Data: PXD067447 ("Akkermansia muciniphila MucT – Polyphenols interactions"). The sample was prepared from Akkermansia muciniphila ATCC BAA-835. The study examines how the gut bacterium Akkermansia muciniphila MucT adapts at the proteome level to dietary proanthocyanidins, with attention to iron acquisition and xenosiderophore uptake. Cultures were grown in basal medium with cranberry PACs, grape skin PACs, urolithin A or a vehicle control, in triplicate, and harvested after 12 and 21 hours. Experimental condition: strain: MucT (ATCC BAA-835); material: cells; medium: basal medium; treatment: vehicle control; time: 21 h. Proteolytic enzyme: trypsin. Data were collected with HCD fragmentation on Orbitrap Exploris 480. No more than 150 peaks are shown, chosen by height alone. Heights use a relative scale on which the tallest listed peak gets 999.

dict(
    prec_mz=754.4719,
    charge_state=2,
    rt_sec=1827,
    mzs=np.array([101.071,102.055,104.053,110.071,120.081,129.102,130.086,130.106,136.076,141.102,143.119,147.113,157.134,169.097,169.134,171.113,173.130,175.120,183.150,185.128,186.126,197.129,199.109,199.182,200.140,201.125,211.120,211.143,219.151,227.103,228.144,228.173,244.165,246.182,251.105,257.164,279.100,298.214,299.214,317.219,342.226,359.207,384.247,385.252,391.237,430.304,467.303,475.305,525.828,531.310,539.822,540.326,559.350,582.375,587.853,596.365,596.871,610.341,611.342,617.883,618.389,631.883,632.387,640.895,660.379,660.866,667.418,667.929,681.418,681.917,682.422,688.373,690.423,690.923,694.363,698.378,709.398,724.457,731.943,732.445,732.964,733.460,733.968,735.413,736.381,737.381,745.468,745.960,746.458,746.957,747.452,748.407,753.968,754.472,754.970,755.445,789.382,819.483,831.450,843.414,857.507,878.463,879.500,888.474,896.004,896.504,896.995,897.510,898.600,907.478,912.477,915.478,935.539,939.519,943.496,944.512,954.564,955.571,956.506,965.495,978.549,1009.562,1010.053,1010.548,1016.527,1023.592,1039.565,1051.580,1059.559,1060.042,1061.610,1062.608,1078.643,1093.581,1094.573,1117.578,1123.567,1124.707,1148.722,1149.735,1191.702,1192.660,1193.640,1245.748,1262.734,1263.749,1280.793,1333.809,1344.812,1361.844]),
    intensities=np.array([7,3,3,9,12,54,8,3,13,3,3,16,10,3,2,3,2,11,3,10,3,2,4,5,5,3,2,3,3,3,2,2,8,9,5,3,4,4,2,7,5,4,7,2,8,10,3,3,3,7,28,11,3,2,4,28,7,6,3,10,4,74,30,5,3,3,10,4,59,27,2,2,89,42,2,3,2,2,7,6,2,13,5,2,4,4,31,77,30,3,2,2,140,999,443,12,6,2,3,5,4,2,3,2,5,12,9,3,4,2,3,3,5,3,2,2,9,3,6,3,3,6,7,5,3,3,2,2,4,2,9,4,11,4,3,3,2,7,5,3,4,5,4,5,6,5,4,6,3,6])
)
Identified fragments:
mz,ion
102.06,immonium E
129.10,y1-H2O
130.09,y1-NH3
130.11,y1-H2O M+1
143.12,internal AV-CO
147.11,y1
157.13,internal LA-CO
171.11,internal AV
185.13,internal LA
199.11,internal PE-CO
211.12,b2-NH3
227.10,internal PE
228.14,b2
246.18,y2
317.22,y3
384.25,b3
385.25,b3 M+1
430.30,y4
475.31,b8++
531.31,b9-NH3++
539.82,b9++
540.33,b9++ M+1
559.35,y5
587.85,b10-NH3++
596.37,b10++
596.87,b10++ M+1
610.34,b5
611.34,b5 M+1
631.88,b11++
632.39,b11++ M+1
640.90,y11++
681.42,b12++
681.92,b12++ M+1
682.42,b12++ M+2
745.47,p-H2O++
745.96,p-NH3++
746.46,p-NH3++ M+1
746.96,p-NH3++ M+2
747.45,p-NH3++ M+3
754.47,p++
754.97,p++ M+1
819.48,b7-NH3
898.60,y8
1061.61,b9-NH3
1062.61,b9-NH3 M+1
1078.64,b9
1124.71,y10
1245.75,b11-NH3
1280.79,y11
1344.81,b12-NH3
1361.84,b12
Peptide call: ARRPELLLELAVK
Chance of being right: 0.99
PTMs: none; Elemental formula: C68H122N20O18; Calculated mass: 1506.9246 Da; Precursor mass error: +3.1 ppm; Matched intensity: 75%; Cleavages seen: 8 of 12; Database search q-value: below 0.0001; Protein match: Large ribosomal subunit protein uL13 (rplM, B2URH4); Residues: 94-106